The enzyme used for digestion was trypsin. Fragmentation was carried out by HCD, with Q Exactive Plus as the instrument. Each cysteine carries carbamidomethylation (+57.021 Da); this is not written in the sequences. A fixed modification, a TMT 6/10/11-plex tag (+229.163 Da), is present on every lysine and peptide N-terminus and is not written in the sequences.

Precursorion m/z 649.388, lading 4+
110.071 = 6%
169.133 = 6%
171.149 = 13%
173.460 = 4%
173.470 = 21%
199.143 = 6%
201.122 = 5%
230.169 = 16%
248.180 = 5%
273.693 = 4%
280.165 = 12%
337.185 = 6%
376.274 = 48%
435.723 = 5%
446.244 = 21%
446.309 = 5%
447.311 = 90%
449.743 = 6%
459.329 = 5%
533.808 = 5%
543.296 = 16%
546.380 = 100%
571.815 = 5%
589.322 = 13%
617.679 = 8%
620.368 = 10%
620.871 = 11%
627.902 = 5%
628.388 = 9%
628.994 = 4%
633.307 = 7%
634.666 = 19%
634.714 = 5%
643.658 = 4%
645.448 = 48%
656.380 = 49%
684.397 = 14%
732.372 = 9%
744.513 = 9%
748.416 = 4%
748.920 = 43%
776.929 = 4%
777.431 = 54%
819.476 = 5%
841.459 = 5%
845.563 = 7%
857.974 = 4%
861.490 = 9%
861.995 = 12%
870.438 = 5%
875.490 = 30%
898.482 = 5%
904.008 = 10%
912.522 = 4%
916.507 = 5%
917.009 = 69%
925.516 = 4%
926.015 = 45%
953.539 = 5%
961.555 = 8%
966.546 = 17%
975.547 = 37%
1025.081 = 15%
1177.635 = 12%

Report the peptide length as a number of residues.
The peptide is 18 residues long.

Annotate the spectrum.
y1 376.27, y2 447.31, y3 546.38, y3^2+ 273.69, y4 645.45, y5 744.51, y6 845.56, b2 446.24, b3 543.30, b4 656.38, b7^2+ 620.37, b8^2+ 684.40, b9^2+ 748.92, b10^2+ 777.43, b12^2+ 875.49, b13^2+ 926.02, b14^2+ 975.55, b15^2+ 1025.08, b13-H2O^2+ 917.01, b14-H2O^2+ 966.55, a4 628.39, VV-CO internal 171.15, VV internal 199.14, VT internal 201.12, PEKQE internal 841.46, PEKQEG internal 898.48, whole tag 230.17, b7^2+ M+1 620.87

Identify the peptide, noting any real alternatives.
SEPIPEKQEGPVTVVVAK (secure)

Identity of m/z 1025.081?
m/z 1025.081 corresponds to b15^2+, i.e. the first 15 residues (SEPIPEKQEGPVTVV), charge 2+.

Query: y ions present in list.
y1, y2, y3, y4, y5 and y6.

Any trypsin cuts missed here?
n = 1; after K7.

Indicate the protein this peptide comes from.
Protein disulfide-isomerase (CTHT_0067360, G0SGS2, Chaetomium thermophilum), residues 346 to 363.